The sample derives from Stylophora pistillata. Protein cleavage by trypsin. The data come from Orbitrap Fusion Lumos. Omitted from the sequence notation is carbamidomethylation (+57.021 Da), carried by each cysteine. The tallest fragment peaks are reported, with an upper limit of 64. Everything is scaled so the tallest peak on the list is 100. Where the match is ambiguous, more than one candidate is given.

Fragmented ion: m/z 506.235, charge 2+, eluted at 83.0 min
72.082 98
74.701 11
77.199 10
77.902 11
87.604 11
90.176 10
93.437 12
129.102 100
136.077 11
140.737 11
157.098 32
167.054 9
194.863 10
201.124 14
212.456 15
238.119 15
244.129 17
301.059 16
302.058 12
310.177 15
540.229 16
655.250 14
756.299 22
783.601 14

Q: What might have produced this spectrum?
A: GVVTDDDKY, 0.99

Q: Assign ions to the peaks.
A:
310.177  y2
540.229  y4
655.250  y5
756.299  y6
157.098  b2
129.102  a2
201.124  internal VT
244.129  internal DK
72.082  imm. V
136.077  imm. Y

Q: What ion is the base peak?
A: The ion a2 gives the peak at m/z 129.102; it corresponds to the first 2 residues (GV), charge 1+, minus CO.